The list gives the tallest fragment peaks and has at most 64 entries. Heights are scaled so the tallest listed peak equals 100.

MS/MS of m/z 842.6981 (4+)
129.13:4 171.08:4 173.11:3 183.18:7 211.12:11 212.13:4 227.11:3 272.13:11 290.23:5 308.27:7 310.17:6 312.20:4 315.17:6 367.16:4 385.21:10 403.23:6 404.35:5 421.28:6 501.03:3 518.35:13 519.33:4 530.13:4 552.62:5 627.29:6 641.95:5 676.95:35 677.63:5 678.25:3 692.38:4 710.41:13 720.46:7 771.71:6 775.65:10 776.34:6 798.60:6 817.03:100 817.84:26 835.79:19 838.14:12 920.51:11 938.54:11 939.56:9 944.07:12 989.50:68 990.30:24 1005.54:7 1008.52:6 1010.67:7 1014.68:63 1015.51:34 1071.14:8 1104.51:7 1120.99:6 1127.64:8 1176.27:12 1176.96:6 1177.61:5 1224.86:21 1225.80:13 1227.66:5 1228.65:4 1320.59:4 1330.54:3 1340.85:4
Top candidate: TSTLPPLPLPPLLPGDDDMDSPKETLPSKPAK (confidence 90%)
Molecular formula: C151H247N35O49S
Cleavages seen: 13 of 31
Taxon: Mus musculus
Neutral mass: 3366.763 Da
Matched peaks:
129.13 4 y1-H2O
171.08 4 b2-H2O
173.11 3 n/a
183.18 7 n/a
211.12 11 n/a
212.13 4 n/a
227.11 3 n/a
272.13 11 b3-H2O
290.23 5 b3
308.27 7 n/a
310.17 6 n/a
312.20 4 n/a
315.17 6 y3
367.16 4 n/a
385.21 10 b4-H2O
403.23 6 b4
404.35 5 n/a
421.28 6 y8++
501.03 3 n/a
518.35 13 n/a
519.33 4 n/a
530.13 4 y5
552.62 5 n/a
627.29 6 y6
641.95 5 y12++
676.95 35 y19+++
677.63 5 n/a
678.25 3 n/a
692.38 4 b7-H2O
710.41 13 b7
720.46 7 n/a
771.71 6 n/a
775.65 10 n/a
776.34 6 n/a
798.60 6 n/a
817.03 100 y23+++
817.84 26 n/a
835.79 19 n/a
838.14 12 p-H2O++++
920.51 11 b9 or b18++
938.54 11 n/a
939.56 9 n/a
944.07 12 n/a
989.50 68 y28+++
990.30 24 n/a
1005.54 7 n/a
1008.52 6 n/a
1010.67 7 n/a
1014.68 63 y19++
1015.51 34 n/a
1071.14 8 y20++
1104.51 7 n/a
1120.99 6 n/a
1127.64 8 y21++
1176.27 12 y22++
1176.96 6 n/a
1177.61 5 y11-H2O
1224.86 21 y23++
1225.80 13 n/a
1227.66 5 b12
1228.65 4 b12 isotope
1320.59 4 n/a
1330.54 3 n/a
1340.85 4 b13

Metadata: Sample species: Mus musculus. Recorded for this sample: strain: Swiss; material: brain synaptic membrane fraction; time: postnatal day 15. The enzyme used for digestion was trypsin. Run on Orbitrap Fusion, fragmented with HCD. Fragment tolerance: 0.5 m/z.